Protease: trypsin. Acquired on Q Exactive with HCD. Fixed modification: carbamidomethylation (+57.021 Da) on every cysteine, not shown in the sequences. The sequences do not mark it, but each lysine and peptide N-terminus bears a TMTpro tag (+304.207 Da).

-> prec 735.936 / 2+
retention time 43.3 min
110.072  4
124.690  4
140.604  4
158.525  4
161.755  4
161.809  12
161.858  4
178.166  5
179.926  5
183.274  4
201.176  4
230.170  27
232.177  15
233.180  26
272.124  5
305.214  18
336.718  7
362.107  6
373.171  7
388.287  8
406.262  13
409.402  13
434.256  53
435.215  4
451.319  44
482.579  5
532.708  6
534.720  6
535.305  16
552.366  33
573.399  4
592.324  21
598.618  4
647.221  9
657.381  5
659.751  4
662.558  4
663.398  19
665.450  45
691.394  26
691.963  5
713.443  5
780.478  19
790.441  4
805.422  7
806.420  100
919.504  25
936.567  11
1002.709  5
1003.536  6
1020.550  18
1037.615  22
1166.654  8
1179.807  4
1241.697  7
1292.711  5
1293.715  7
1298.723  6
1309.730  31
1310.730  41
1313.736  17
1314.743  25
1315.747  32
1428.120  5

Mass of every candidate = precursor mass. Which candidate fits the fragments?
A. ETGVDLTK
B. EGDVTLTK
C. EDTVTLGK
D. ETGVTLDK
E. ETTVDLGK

Option A: ETGVDLTK.

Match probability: 0.99
Fragment ions: 806.420 = b5 | 434.256 = b1 | 665.450 = y3 | 451.319 = y1 | 552.366 = y2 | 691.394 = b4 | 919.504 = b6 | 1037.615 = y7 | 592.324 = b3 | 663.398 = a4 | 780.478 = y4 | 1020.550 = b7 | 305.214 = whole tag | 535.305 = b2 | 406.262 = a1 | 936.567 = y6 | 373.171 = int(TGVD) | 272.124 = int(GVD)